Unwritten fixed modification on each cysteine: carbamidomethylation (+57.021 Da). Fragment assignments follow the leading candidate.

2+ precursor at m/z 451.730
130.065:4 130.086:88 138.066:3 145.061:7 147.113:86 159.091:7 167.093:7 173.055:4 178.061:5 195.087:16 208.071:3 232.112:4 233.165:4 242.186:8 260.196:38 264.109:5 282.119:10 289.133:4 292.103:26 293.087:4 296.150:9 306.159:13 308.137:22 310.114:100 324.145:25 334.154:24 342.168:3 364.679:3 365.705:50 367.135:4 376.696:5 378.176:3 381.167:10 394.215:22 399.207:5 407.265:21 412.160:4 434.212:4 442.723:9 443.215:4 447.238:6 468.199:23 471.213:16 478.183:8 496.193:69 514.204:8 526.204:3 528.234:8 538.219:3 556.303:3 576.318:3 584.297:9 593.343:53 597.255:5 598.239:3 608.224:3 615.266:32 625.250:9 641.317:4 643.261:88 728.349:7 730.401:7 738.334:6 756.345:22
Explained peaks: y1 +K at 147.11; y2 +L at 260.20; y3 +F at 407.27; y4 +W at 593.34; y5 +H at 730.40; y5²⁺ at 365.71; y6²⁺ +G at 394.22; b2 +DG at 173.06; b3 +H at 310.11; b4 +W at 496.19; b5 +F at 643.26; b6 +L at 756.35; y1-NH3 at 130.09; y2-H2O at 242.19; y4-NH3 at 576.32; b3-H2O at 292.10; b4-H2O at 478.18; b5-H2O at 625.25; b6-H2O at 738.33; a2 at 145.06; a3 at 282.12; a4 at 468.20; a5 at 615.27; a6 at 728.35; precursor-H2O²⁺ at 442.72; precursor-NH3²⁺ at 443.22; internal GH-CO at 167.09; internal GH at 195.09; internal HW-CO at 296.15; internal WF-CO at 306.16; internal HW at 324.15; internal WF at 334.15; internal GHW at 381.17; internal WFL at 447.24; internal HWF at 471.21; internal GHWF at 528.23; internal HWFL at 584.30; W immonium at 159.09
Call: DGHWFLK (prob. 0.99)
Modified residues: none
Theoretical neutral mass: 901.4446 Da
Matched intensity: 89%
Backbone bonds with an ion: 6 of 6

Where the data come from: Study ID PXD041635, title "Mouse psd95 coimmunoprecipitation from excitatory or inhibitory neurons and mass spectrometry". Taxon: Mus musculus. The digestion used trypsin. Recorded with HCD fragmentation (instrument: LTQ).